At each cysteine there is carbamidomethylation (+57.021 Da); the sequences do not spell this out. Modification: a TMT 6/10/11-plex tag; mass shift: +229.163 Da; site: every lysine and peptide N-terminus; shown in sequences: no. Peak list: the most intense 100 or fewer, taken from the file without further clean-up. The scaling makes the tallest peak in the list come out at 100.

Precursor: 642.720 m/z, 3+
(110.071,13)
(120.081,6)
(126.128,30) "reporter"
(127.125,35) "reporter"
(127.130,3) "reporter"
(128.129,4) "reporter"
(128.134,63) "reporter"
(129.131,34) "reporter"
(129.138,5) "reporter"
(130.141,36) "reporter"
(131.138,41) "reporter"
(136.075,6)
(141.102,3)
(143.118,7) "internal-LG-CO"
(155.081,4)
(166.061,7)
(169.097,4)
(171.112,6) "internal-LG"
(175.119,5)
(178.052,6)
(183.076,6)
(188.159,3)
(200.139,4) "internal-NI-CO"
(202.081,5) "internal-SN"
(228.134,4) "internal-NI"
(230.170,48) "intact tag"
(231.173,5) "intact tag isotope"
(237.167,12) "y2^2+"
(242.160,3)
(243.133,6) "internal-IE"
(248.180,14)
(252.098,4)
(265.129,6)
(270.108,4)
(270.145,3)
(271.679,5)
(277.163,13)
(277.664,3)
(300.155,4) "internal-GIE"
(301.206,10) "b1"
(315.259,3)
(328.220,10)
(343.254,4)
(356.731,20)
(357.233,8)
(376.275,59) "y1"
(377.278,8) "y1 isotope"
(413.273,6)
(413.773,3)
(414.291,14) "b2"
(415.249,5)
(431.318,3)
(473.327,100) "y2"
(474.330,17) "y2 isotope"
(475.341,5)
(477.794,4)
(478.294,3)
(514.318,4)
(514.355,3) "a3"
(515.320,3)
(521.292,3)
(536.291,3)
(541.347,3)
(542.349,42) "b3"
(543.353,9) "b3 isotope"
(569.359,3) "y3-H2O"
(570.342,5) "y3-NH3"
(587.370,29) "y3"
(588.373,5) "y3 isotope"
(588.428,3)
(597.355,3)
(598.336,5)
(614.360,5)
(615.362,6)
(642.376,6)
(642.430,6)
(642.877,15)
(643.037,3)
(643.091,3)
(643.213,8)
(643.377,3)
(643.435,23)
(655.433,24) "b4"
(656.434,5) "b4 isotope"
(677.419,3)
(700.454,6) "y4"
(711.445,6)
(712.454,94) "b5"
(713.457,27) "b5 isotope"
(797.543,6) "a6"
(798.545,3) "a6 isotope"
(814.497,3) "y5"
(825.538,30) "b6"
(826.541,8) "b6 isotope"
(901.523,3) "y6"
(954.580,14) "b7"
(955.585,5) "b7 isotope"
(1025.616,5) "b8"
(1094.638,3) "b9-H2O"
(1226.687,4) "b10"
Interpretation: ALQLGIEASNINPK (prob. 99%)
Mods: only the fixed ones
Elemental formula: C80[13C]8H150N20[15N]2O25
Theoretical neutral mass: 1925.1352 Da
Intensity explained: 74%
Bond coverage: 13 of 13

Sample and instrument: The protein sample was treated with trypsin for digestion.